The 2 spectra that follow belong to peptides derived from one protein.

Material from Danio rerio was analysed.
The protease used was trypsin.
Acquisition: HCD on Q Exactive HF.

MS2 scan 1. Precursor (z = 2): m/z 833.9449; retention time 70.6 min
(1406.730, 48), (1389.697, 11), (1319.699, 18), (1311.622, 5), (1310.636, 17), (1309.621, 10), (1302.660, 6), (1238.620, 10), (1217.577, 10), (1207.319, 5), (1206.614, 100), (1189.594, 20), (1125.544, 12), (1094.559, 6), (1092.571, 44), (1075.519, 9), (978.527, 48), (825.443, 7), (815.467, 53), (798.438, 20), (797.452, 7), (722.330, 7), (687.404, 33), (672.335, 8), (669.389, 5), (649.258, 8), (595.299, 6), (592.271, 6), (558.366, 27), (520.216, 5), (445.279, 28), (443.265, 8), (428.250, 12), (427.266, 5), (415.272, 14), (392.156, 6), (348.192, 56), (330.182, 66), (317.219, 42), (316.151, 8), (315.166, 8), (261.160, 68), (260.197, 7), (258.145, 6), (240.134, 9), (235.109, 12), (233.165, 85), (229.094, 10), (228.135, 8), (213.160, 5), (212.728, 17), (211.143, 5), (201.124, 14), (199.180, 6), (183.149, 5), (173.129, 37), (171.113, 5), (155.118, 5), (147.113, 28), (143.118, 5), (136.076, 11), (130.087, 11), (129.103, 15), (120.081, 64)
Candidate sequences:
#1 LFSINNYQELQGLK | almost certain
Fragment assignments:
imm F: 120.081
y1-18: 129.103
y1-17: 130.087
imm Y: 136.076
GL-28 internal: 143.118
y1: 147.113
GL internal: 171.113
SI-28 internal: 173.129
SI internal: 201.124
IN internal: 228.135
NN internal: 229.094
a2: 233.165
FS internal: 235.109
y2: 260.197
b2: 261.160
SIN internal: 315.166
y3: 317.219
b3-18: 330.182
b3: 348.192
NNY internal: 392.156
y4-18: 427.266
y4-17: 428.250
b4-18: 443.265
y4: 445.279
NNYQ internal: 520.216
y5: 558.366
y10-17^2: 595.299
y6-18: 669.389
b6-17: 672.335
y6: 687.404
y7-18: 797.452
y7-17: 798.438
y7: 815.467
y8: 978.527
y9: 1092.571
y10-17: 1189.594
y10: 1206.614
y11-17: 1302.660
y11: 1319.699
y12: 1406.730

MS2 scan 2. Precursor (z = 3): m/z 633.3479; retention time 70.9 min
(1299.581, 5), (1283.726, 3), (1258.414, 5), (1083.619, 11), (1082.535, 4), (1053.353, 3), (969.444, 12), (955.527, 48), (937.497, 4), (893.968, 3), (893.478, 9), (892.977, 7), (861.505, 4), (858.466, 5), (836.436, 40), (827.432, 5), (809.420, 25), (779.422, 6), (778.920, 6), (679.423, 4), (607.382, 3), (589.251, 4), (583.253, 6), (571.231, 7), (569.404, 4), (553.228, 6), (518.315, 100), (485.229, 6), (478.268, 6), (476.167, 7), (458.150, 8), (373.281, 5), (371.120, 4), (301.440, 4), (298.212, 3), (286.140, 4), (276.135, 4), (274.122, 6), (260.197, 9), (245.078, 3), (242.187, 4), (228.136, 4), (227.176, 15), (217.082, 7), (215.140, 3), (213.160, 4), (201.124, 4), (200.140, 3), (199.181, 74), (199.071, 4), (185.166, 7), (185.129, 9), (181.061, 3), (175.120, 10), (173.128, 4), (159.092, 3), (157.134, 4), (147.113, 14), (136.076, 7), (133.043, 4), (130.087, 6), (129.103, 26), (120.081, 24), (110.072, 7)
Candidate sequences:
#1 LIDGSESIKPPSWDILK | almost certain
Fragment assignments:
y1-18: 129.103
y1-17: 130.087
y1: 147.113
imm W: 159.092
a2: 199.181
b2: 227.176
y2-18: 242.187
y2: 260.197
IDG internal: 286.140
y3: 373.281
y8^2: 478.268
PPSWD internal: 583.253
y14^2: 778.920
y14^2+i: 779.422
y15-18^2: 827.432
y15^2: 836.436
y7: 858.466
y16^2: 892.977
y16^2+i: 893.478
y8: 955.527
y9: 1083.619
y11: 1283.726

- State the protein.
  Collagen alpha-6(VI) chain isoform X1 (LOC100535278, A0AC58H351).